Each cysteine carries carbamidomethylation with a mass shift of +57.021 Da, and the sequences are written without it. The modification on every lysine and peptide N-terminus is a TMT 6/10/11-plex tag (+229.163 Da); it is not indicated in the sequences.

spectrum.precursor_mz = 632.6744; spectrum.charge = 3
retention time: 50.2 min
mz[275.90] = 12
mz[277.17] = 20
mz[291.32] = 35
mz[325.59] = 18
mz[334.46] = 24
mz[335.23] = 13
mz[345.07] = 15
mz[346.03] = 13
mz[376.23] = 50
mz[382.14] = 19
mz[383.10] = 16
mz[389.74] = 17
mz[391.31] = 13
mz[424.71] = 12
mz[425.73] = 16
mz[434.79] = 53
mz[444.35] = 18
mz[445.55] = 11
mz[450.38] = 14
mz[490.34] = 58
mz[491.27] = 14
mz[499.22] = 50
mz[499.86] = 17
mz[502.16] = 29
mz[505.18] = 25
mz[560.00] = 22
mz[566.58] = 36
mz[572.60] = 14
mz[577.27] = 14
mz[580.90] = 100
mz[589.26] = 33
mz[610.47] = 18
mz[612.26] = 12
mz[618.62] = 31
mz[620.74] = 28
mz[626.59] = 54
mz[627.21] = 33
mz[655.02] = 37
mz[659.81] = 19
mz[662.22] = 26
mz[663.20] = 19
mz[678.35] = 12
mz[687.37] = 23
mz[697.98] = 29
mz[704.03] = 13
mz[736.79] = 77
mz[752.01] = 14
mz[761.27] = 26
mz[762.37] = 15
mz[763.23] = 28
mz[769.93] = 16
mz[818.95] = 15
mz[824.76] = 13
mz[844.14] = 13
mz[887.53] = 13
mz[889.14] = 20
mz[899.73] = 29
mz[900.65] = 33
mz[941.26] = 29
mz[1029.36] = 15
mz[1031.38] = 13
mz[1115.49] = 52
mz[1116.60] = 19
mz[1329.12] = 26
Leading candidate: DVHSLSEYFSLLTR (very high, 99%)
Monoisotopic mass: 1894.9992 Da; Precursor error: +1.2 ppm; Matched intensity: 36%; Protein: Beta-1,3-N-acetylglucosaminyltransferase lunatic fringe (LFNG, Q8NES3); Protein's organism: Homo sapiens; Neutral mass: 1895.001 Da; Order not fixed by the main ion series: S4-L5, T13-R14
Interpreted peaks: 275.90 -> y(2), 502.16 -> y(4), 589.26 -> y(5), 450.38 -> y(7)^2+, 1115.49 -> y(9), 345.07 -> b(1), 444.35 -> b(2), 291.32 -> b(3)^2+, 391.31 -> b(5)^2+, 434.79 -> b(6)^2+, 499.22 -> b(7)^2+, 580.90 -> b(8)^2+, 697.98 -> b(10)^2+, 490.34 -> b(7)-H2O^2+, 626.59 -> prec-H2O^3+, 1116.60 -> y(9) 13C

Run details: Organism: Homo sapiens. Digest: trypsin. Acquisition details: instrument Orbitrap Fusion, fragmentation CID. Expect fragment mass errors of up to 0.5 m/z.